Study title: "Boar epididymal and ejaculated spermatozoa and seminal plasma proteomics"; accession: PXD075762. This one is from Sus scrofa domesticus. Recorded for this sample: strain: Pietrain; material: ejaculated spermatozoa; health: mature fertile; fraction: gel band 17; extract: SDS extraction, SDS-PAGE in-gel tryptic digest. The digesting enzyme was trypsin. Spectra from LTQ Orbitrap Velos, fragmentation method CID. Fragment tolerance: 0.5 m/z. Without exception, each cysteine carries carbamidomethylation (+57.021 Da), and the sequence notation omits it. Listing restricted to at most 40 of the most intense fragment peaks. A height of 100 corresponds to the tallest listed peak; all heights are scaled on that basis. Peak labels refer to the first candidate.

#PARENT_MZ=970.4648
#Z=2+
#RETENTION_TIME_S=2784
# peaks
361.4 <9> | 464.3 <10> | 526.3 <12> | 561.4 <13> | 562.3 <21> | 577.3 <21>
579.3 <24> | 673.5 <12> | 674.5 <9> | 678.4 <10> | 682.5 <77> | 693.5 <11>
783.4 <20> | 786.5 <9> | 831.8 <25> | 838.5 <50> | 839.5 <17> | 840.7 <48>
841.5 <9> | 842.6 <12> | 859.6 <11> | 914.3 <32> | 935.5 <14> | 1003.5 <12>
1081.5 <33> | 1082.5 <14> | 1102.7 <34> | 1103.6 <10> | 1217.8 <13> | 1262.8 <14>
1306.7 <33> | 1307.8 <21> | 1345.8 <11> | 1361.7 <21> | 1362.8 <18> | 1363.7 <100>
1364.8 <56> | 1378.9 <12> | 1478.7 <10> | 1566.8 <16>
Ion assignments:
361.4: y_3
561.4: y_4-H2O
562.3: y_4-NH3
577.3: b_5
579.3: y_4
678.4: y_5
682.5: y_11++
783.4: y_13++
838.5: y_6
839.5: y_6 M+1
840.7: y_14++
859.6: b_8
914.3: y_15++
935.5: y_7-H2O
1081.5: y_8
1082.5: y_8 M+1
1102.7: b_10
1103.6: b_10 M+1
1306.7: y_10
1307.8: y_10 M+1
1345.8: y_11-H2O
1361.7: b_12
1362.8: b_12 M+1
1363.7: y_11
1364.8: y_11 M+1
1478.7: y_12
Ranking:
  IFNSDGPQKDCVW[+31.9898]TIK: 90%
Calculated mass: 1938.9146 Da | Matched intensity: 81% | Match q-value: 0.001